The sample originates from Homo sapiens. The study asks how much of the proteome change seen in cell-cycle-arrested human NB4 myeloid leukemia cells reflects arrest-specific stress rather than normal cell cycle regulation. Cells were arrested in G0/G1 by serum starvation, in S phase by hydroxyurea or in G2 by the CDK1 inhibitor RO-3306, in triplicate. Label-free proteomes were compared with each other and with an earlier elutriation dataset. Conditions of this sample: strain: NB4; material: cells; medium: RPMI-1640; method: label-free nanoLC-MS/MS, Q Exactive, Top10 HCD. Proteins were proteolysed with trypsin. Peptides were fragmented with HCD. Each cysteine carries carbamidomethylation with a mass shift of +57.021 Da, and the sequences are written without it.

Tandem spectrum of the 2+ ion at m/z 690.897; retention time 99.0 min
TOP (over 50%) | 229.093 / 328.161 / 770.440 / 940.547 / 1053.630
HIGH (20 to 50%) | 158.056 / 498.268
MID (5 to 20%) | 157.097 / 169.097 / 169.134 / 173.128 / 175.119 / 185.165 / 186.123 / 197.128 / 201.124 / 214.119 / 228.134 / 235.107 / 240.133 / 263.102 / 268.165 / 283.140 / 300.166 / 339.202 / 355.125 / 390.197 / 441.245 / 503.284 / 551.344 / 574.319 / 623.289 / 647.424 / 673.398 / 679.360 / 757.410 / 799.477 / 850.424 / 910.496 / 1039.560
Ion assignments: [(390.197, "y3"), (503.284, "y4"), (574.319, "y5"), (770.440, "y7"), (940.547, "y9"), (1053.630, "y10"), (158.056, "b1"), (229.093, "b2"), (328.161, "b3"), (441.245, "b4"), (498.268, "b5"), (300.166, "a3"), (169.134, "internal-PV-CO"), (197.128, "internal-PV"), (268.165, "internal-GLP")]
Potential peptides: {"[Carbamyl]-NAVLGLPVALQDK": "99%"}
Calculated monoisotopic mass: 1379.7773 Da | Backbone bonds with an ion: 9 of 12 | Organism: Homo sapiens | Precursor neutral mass: 1379.779 Da | Order not fixed by the main ion series: P7-V8, Q11-K13